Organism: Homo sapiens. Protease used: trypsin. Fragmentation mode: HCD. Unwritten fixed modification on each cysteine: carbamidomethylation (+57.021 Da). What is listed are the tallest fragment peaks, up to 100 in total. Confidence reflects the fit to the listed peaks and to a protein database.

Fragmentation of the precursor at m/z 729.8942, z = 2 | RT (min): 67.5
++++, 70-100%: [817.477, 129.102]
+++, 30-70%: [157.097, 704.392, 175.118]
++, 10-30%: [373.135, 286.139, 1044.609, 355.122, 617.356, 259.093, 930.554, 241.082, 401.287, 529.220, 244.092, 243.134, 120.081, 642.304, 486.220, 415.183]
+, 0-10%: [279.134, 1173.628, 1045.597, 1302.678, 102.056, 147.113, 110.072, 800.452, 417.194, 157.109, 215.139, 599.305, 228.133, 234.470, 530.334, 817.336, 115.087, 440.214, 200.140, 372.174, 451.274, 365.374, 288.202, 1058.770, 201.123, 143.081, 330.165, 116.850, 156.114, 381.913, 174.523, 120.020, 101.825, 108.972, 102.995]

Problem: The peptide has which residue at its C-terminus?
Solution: R, arginine.

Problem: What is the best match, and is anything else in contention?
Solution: {"[+43.0058]-IEENILSSELLR": "99%"}

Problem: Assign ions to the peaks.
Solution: y1+ = 175.118 | y2+ = 288.202 | y3+ = 401.287 | y4+ = 530.334 | y5+ = 617.356 | y6+ = 704.392 | y7+ = 817.477 | y8+ = 930.554 | y9+ = 1044.609 | y10+ = 1173.628 | y11+ = 1302.678 | b1+ = 157.097 | b2+ = 286.139 | b3+ = 415.183 | b4+ = 529.220 | b5+ = 642.304 | y1-H2O+ = 157.109 | y7-NH3+ = 800.452 | a1+ = 129.102 | int. NI-CO = 200.140 | int. LS = 201.123 | int. EL-CO = 215.139 | int. NI = 228.133 | int. EE-H2O = 241.082 | int. EL = 243.134 | int. EN = 244.092 | int. EE = 259.093 | int. SEL = 330.165 | int. EEN-H2O = 355.122 | int. EEN = 373.135 | int. LSSE = 417.194 | int. EENI = 486.220 | Imm-E = 102.056